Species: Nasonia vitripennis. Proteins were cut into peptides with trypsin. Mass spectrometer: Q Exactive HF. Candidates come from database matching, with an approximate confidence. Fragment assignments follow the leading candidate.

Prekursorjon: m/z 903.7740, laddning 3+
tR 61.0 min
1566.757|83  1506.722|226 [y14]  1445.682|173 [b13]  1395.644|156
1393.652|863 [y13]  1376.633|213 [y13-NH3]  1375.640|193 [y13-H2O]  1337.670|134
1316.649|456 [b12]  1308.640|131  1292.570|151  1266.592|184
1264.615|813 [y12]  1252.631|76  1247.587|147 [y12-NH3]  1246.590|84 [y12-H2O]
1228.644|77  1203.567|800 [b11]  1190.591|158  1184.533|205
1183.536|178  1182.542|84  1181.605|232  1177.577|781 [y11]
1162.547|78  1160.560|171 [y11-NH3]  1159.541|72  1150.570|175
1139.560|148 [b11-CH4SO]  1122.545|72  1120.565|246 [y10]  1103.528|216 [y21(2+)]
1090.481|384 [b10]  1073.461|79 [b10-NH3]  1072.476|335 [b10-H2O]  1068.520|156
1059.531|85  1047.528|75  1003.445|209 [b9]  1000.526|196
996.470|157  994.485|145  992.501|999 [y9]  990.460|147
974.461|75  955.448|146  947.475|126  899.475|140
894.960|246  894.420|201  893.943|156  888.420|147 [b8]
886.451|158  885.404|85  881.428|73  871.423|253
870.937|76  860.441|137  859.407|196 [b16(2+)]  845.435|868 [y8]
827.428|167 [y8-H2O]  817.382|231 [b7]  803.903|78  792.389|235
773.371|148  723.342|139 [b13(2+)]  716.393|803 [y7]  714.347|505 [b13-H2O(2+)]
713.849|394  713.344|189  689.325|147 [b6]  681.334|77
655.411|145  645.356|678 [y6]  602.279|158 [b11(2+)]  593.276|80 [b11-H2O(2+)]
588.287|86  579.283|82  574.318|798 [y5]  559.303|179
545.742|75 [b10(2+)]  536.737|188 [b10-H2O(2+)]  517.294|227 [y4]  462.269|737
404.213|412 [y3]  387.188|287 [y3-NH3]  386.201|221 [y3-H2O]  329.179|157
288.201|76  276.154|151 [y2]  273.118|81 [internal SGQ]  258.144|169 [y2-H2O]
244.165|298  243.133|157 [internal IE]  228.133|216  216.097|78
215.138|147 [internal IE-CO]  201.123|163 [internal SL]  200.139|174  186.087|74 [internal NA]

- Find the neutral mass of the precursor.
  The neutral mass is 2708.300 Da, from (m/z − 1.00728) × 3.

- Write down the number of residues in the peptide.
  Number of residues: 25.

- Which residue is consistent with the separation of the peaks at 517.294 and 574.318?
  Between the peaks lies a gap of 57.024, matching glycine (G), for which the residue mass is 57.021.

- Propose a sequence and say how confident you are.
  IKDM[Oxidation]NAQADSLIESGQFEAAGIQEK
Assignment confidence: confident
Also possible: nothing close

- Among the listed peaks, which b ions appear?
  b6, b7, b8, b9, b10, b11, b12, b13 and b16.

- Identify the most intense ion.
  The ion observed at m/z 992.501 is y9. It represents the last 9 residues (FEAAGIQEK), charge 1+.